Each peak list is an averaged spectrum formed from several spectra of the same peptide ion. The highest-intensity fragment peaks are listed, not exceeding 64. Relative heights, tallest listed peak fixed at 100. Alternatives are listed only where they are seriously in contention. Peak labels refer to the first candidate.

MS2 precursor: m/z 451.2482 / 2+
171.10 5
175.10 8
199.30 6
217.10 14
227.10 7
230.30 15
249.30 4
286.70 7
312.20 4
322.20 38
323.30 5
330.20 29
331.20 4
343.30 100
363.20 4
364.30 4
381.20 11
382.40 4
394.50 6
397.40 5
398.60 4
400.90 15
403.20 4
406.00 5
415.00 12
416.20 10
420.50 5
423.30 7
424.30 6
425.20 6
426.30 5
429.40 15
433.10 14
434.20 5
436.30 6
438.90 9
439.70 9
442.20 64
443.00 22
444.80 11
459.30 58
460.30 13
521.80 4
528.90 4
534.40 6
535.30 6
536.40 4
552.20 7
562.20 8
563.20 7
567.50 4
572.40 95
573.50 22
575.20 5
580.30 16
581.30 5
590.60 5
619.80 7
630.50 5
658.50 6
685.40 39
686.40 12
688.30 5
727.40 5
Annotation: 175.10 -> y1; 217.10 -> b2; 312.20 -> b3-18; 322.20 -> y2; 330.20 -> b3; 343.30 -> y5(2+); 400.90 -> y6(2+); 442.20 -> parent-18(2+); 459.30 -> y3; 460.30 -> y3 isotope; 572.40 -> y4; 573.50 -> y4 isotope; 580.30 -> b5; 581.30 -> b5 isotope; 685.40 -> y5; 686.40 -> y5 isotope; 727.40 -> b6
Top candidate: TDILHFR
How sure: 99%
Chemical formula: C41H64N12O11 | Cleavages seen: 6 of 6 | From protein: Uncharacterized GTP-binding protein C428.15 (SPBC428.15, O94362) | Taxon: Schizosaccharomyces pombe

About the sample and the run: The sample analysed here came from Schizosaccharomyces pombe. The fragmentation method was CID. MS2 resolution: low (0.5 m/z tolerance).